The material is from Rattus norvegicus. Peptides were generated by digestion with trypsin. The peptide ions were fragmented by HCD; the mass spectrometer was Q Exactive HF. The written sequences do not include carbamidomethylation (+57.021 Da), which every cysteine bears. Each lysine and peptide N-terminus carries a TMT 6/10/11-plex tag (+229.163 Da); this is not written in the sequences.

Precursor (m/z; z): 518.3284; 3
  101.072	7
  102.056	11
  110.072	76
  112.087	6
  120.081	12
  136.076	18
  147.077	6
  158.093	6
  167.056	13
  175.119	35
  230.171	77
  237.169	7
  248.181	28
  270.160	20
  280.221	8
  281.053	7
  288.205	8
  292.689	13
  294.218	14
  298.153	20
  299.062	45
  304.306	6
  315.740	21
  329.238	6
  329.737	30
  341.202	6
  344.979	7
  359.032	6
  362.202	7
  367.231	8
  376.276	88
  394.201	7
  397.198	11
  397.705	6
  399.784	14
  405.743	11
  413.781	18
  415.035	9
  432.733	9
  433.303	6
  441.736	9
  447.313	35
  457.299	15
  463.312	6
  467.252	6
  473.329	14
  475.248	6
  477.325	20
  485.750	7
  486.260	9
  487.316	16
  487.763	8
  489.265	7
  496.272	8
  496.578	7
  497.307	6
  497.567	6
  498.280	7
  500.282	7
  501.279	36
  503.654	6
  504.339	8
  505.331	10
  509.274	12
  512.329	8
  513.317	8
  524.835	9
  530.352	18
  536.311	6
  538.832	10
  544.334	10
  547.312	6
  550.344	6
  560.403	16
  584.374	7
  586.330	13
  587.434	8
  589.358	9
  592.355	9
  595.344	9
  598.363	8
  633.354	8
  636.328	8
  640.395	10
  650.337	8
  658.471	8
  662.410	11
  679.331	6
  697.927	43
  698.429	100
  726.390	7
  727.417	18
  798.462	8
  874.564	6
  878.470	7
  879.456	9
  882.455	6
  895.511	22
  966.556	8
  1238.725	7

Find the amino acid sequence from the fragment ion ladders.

Neutral mass 1551.963 Da (precursor m/z 518.3284, 3+).

y ions: C-terminus first, starting mass water plus a proton (19.018):
y1 376.276: +357.258 = K(+229.16)
y2 477.325: +101.049 = T
y3 640.395: +163.070 = Y
y4 727.417: +87.022 = S
y5 798.462: +71.045 = A
y6 895.511: +97.049 = P
y7 966.556: +71.045 = A
Subtract the last y ion from the whole peptide (MH+): 586.41 = K(+229.16) with the terminal +229.16

b ladder as read from the N-terminus, with a proton (1.007) as the base:
b1 587.434: +586.427 = K(+229.16) with the terminal +229.16
b2 658.471: +71.037 = A

The peptide KAPASYTK is the match, with a theoretical mass of 1551.959 Da.

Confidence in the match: near certain
Explained peaks: 136.076 = immonium Y | 230.171 = cleaved tag | 294.218 = b1²⁺ | 329.737 = b2²⁺ | 376.276 = y1 | 413.781 = b4²⁺ | 457.299 = b5²⁺ | 477.325 = y2 | 512.329 = prec-H2O³⁺ | 538.832 = b6²⁺ | 587.434 = b1 | 589.358 = b7²⁺ | 640.395 = y3 | 658.471 = b2 | 727.417 = y4 | 798.462 = y5 | 878.470 = y6-NH3 | 895.511 = y6 | 966.556 = y7